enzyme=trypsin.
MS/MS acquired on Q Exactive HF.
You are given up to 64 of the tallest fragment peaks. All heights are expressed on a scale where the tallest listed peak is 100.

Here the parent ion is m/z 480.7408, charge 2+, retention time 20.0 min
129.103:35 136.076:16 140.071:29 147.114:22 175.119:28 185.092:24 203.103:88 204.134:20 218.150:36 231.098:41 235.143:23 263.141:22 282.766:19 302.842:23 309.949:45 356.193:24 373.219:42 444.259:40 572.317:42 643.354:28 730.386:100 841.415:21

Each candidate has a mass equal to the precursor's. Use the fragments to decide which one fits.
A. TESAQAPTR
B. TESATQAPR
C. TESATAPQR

A - TESAQAPTR. Per candidate, the matched b and y ions number 7 for A, 5 for B and 5 for C.

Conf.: firm, 99%
Fragment assignments: 175.12 = y1; 203.10 = a2; 231.10 = b2; 356.19 = y3-NH3; 373.22 = y3; 444.26 = y4; 572.32 = y5; 643.35 = y6; 730.39 = y7; 841.42 = y8-H2O